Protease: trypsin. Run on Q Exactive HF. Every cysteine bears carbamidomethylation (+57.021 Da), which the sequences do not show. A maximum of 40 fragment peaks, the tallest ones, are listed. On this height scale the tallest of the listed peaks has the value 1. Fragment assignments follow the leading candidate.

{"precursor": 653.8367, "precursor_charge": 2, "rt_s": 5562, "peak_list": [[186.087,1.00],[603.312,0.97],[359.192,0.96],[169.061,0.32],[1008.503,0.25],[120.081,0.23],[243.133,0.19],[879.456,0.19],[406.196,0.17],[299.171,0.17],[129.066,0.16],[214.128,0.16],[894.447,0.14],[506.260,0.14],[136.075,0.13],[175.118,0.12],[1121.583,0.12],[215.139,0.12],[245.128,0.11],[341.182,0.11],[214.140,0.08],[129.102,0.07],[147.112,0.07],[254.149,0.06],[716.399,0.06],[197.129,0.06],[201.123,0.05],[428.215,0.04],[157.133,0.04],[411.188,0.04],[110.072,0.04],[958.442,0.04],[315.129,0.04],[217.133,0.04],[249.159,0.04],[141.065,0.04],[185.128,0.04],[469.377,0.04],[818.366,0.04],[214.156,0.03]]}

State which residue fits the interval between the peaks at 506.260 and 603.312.
Delta = 97.052; match: proline (P) (residue mass 97.053).

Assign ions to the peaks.
147.112 → y1 +K
359.192 → y3 +PD
506.260 → y4 +F
603.312 → y5 +P
716.399 → y6 +I
879.456 → y7 +Y
1008.503 → y8 +E
1121.583 → y9 +I
186.087 → b2 +GQ
299.171 → b3 +I
428.215 → b4 +E
129.102 → y1-H2O
341.182 → y3-H2O
169.061 → b2-NH3
411.188 → b4-NH3
215.139 → IE-CO internal
217.133 → PF-CO internal
243.133 → IE internal
245.128 → PF internal
406.196 → IEY internal
120.081 → imm. F
136.075 → imm. Y

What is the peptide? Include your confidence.
GQIEYIPFPDK (confident, 99%)

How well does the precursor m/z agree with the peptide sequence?
Error -1.3 ppm vs. calculated m/z 653.8375.